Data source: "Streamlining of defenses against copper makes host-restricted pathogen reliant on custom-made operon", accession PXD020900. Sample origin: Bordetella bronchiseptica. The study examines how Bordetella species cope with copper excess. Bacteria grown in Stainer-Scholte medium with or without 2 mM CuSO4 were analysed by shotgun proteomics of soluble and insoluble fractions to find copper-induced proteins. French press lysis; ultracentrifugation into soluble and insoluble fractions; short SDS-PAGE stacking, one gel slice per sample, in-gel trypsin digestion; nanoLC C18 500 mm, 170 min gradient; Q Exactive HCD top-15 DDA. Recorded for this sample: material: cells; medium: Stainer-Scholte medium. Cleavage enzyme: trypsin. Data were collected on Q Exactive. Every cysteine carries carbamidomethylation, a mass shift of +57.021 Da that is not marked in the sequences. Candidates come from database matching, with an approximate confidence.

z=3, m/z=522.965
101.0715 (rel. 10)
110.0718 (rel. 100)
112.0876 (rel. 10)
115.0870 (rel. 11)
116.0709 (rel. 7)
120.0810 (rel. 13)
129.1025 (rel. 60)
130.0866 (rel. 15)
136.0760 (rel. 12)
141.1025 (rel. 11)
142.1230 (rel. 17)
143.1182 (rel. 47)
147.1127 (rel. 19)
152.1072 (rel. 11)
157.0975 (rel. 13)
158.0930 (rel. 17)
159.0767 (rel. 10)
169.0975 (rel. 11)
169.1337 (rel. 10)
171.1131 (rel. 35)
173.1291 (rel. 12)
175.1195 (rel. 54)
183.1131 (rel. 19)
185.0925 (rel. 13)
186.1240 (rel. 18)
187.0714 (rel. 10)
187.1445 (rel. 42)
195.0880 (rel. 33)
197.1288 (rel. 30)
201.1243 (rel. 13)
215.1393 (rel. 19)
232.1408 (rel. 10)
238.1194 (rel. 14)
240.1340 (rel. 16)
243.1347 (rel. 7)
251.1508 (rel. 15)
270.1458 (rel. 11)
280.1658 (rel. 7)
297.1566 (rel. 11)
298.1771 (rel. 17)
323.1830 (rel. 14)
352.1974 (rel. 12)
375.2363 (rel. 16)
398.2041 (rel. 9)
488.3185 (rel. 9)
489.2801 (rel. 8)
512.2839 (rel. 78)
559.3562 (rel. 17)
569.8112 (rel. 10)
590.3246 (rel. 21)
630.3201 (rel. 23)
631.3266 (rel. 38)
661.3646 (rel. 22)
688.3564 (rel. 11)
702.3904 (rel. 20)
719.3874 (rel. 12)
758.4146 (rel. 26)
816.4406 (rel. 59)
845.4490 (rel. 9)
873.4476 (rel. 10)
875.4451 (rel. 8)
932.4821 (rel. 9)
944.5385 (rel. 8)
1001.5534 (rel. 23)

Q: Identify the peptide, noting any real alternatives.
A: LTTLHGKPCAIVTR
How sure: 0.99

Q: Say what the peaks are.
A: imm. H at 110.07; imm. R-NH3 at 112.09; y1-NH3 at 158.09; y1 at 175.12; a2 at 187.14; b2-H2O at 197.13; b2 at 215.14; b3-H2O at 298.18; internal HGK at 323.18; internal TLH at 352.20; y3 at 375.24; y4 at 488.32; y5 at 559.36; y10^2 at 569.81; y6 at 719.39; y7 at 816.44; y8 at 944.54; y9 at 1001.55

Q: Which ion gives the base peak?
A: The annotation at m/z 110.0718 is imm. H, which stands for the immonium ion of histidine.

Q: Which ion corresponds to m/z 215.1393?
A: For m/z 215.1393, the assignment is b2: the first 2 residues (LT), charge 1+.

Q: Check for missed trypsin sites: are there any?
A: Count: 0.